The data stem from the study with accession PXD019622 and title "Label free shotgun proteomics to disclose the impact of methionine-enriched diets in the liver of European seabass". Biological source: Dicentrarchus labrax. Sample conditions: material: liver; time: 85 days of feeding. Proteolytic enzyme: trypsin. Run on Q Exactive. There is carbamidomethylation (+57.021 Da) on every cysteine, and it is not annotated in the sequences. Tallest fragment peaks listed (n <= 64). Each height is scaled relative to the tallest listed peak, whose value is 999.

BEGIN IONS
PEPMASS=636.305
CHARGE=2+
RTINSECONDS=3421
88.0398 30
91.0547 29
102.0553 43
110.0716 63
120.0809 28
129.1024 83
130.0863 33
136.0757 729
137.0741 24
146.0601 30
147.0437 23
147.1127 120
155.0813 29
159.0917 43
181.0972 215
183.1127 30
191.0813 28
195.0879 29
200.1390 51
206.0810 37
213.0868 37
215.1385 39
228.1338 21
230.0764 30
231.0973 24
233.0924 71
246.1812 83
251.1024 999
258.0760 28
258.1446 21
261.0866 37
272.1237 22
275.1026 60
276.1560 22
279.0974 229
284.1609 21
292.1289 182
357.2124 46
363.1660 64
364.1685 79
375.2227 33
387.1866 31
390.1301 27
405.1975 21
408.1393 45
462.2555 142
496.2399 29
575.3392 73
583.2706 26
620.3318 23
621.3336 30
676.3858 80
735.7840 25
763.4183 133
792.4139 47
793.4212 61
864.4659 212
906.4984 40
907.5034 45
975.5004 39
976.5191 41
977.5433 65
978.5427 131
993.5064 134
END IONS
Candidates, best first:
1) DYETSTLSEVK (99%)
Modified residues: none
Elemental formula: C54H86N12O23
Calculated mass: 1270.5929 Da
Explained intensity: 65%
Backbone bonds with an ion: 9 of 10
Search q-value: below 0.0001
Protein match: Actinin alpha 4 (actn4, A0A8C4H958)
Neutral mass: 1270.595 Da
Order taken from the database: D1-Y2
Interpreted peaks: 147.1127 is y1, 246.1812 is y2, 375.2227 is y3, 462.2555 is y4, 575.3392 is y5, 676.3858 is y6, 763.4183 is y7, 864.4659 is y8, 993.5064 is y9, 279.0974 is b2, 408.1393 is b3, 129.1024 is y1-H2O, 130.0863 is y1-NH3, 357.2124 is y3-H2O, 975.5004 is y9-H2O, 261.0866 is b2-H2O, 390.1301 is b3-H2O, 88.0398 is a1, 251.1024 is a2, 213.0868 is internal ET-H2O, 215.1385 is internal TL, 231.0973 is internal ET, 102.0553 is imm. E, 136.0757 is imm. Y